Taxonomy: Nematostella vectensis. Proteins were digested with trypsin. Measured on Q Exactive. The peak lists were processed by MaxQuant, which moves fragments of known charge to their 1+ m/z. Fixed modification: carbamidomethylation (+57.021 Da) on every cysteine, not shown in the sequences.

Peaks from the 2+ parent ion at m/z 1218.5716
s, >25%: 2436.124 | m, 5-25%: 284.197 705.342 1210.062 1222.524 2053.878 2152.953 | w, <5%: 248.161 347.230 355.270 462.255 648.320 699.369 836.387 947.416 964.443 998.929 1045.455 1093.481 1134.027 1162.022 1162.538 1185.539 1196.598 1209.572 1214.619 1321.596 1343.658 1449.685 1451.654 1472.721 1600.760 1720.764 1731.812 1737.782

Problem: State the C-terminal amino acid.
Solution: Lysine (K).

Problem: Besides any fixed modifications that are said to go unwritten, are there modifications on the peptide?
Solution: None to report.

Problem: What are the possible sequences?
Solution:
1) IGLVGGSDQCKVEEQMGGEDVTK (confident)

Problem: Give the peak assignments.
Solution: 248.16 [y2] | 347.23 [y3] | 462.26 [y4] | 648.32 [y6] | 705.34 [y7] | 836.39 [y8] | 964.44 [y9] | 1093.48 [y10] | 1222.52 [y11] | 1321.60 [y12] | 1449.69 [y13] | 1737.78 [y15] | 998.93 [y18(2+)] | 2053.88 [y19] | 2152.95 [y20] | 1162.02 [y22(2+)] | 284.20 [b3] | 699.37 [b8] | 1214.62 [b12] | 1343.66 [b13] | 1472.72 [b14] | 1600.76 [b15] | 1731.81 [b16] | 1045.46 [b20(2+)] | 947.42 [y9-17] | 1720.76 [y15-17] | 1196.60 [b12-18] | 1209.57 [prec-18(2+)] | 1210.06 [prec-17(2+)] | 2436.12 [prec]